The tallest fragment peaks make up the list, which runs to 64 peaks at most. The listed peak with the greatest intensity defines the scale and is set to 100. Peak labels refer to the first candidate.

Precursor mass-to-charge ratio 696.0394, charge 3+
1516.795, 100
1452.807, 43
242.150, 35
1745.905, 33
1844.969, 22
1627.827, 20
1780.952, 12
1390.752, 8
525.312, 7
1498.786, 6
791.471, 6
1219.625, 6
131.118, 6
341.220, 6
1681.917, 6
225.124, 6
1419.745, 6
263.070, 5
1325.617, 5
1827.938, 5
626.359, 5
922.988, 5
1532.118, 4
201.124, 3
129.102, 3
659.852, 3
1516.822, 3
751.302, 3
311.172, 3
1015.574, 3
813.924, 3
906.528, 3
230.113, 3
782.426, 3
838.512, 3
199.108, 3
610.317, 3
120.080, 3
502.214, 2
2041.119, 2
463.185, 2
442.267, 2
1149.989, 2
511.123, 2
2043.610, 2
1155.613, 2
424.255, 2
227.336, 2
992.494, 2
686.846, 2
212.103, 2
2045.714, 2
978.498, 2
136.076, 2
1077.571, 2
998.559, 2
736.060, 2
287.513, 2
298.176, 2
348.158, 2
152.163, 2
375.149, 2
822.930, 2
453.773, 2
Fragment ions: y5 at 525.312, y6 +T at 626.359, y9 +NFK at 1015.574, y11 +GM[+15.9949] at 1219.625, y11²⁺ at 610.317, y12²⁺ +V at 659.852, y13 +T at 1419.745, y14 +P at 1516.795, y15²⁺ +Q at 822.930, y16 +T at 1745.905, y17 +V at 1844.969, y17²⁺ at 922.988, b2 +LQ at 242.150, b3 +V at 341.220, b4 +T at 442.267, y14-CH4SO at 1452.807, y14-H2O at 1498.786, y15-NH3 at 1627.827, y15-H2O²⁺ at 813.924, y17-NH3 at 1827.938, y18-NH3²⁺ at 978.498, b2-NH3 at 225.124, b4-H2O at 424.255, internal PT at 199.108, internal VT at 201.124, internal TQ-H2O at 212.103, internal TQ at 230.113, internal PTV at 298.176, imm. F at 120.080
Top hit: LQVTQPTVGM[+15.9949]NFKTPRGPV (very strong)
Formula: C92H152N26O27S
Calculated mass: 2085.1041 Da
Error: -3.7 ppm
Share of listed intensity explained: 75%
Organism: Homo sapiens
Neutral mass: 2085.096 Da
Residues the ladder does not order: L1-Q2, G9-M10, N11-K13, P15-V19

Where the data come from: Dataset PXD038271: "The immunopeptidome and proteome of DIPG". Material from Homo sapiens was analysed. Experimental condition: strain: SU-DIPG35; material: cultured cells; health: diffuse intrinsic pontine glioma; medium: tumor stem medium; extract: HLA-A2 peptide pull-down (BB7.2); method: Q Exactive Plus, nanoLC-MS/MS DDA. The peptides went into the measurement without being digested by a protease.